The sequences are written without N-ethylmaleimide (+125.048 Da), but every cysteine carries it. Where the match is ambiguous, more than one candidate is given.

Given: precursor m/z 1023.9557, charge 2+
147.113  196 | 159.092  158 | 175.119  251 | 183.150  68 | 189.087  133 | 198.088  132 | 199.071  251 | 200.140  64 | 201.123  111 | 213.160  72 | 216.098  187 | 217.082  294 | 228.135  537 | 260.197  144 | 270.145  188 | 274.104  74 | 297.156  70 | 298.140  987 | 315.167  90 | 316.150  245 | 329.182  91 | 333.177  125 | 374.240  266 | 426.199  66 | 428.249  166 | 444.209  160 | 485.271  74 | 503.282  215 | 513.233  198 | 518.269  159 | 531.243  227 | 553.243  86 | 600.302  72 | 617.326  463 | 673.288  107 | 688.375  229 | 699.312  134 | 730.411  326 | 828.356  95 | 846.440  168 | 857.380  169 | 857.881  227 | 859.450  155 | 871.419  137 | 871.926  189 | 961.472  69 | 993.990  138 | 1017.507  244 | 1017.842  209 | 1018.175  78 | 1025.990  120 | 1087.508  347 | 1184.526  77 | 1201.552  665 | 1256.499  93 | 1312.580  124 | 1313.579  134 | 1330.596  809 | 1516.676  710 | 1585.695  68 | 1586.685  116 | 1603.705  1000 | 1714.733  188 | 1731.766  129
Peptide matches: {"DTVQSWENCELNENLK": "99%"}
PTMs: only the fixed ones | Elemental formula: C86H131N23O33S | Calculated mass: 2045.9000 Da | Precursor error: -1.6 ppm | Intensity explained: 79% | Backbone bonds with an ion: 14 of 15 | From protein: Insulin-degrading enzyme (Ide, P22817) | Taxon: Drosophila melanogaster | Precursor neutral mass: 2045.897 Da | Order taken from the database: D1-T2
Matched peaks:
147.113  196 [y1] | 159.092  158 [immonium W] | 175.119  251 [n/a] | 183.150  68 [n/a] | 189.087  133 [a2] | 198.088  132 [internal QS-18] | 199.071  251 [b2-18] | 200.140  64 [internal VQ-28] | 201.123  111 [internal TV] | 213.160  72 [n/a] | 216.098  187 [internal QS] | 217.082  294 [b2] | 228.135  537 [internal VQ] | 260.197  144 [y2] | 270.145  188 [n/a] | 274.104  74 [n/a] | 297.156  70 [internal VQS-18] | 298.140  987 [b3-18] | 315.167  90 [internal VQS] | 316.150  245 [b3] | 329.182  91 [internal TVQ] | 333.177  125 [n/a] | 374.240  266 [y3] | 426.199  66 [b4-18] | 428.249  166 [n/a] | 444.209  160 [b4] | 485.271  74 [y4-18] | 503.282  215 [y4] | 513.233  198 [b5-18] | 518.269  159 [n/a] | 531.243  227 [b5] | 553.243  86 [n/a] | 600.302  72 [y5-17] | 617.326  463 [y5] | 673.288  107 [n/a] | 688.375  229 [n/a] | 699.312  134 [b6-18] | 730.411  326 [y6] | 828.356  95 [b7-18] | 846.440  168 [n/a] | 857.380  169 [y13-18^2+] | 857.881  227 [y13-17^2+] | 859.450  155 [y7] | 871.419  137 [n/a] | 871.926  189 [n/a] | 961.472  69 [n/a] | 993.990  138 [n/a] | 1017.507  244 [n/a] | 1017.842  209 [n/a] | 1018.175  78 [n/a] | 1025.990  120 [n/a] | 1087.508  347 [y8] | 1184.526  77 [y9-17] | 1201.552  665 [y9] | 1256.499  93 [n/a] | 1312.580  124 [y10-18] | 1313.579  134 [y10-17] | 1330.596  809 [y10] | 1516.676  710 [y11] | 1585.695  68 [y12-18] | 1586.685  116 [y12-17] | 1603.705  1000 [y12] | 1714.733  188 [y13-17] | 1731.766  129 [y13]

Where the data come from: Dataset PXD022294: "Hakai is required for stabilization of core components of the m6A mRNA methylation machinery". Source organism: Drosophila melanogaster. Sample conditions: strain: S2R+; material: cells; genotype: control knockdown (lacZ dsRNA). Digested with trypsin. How were the spectra acquired? On Q Exactive Plus, using HCD.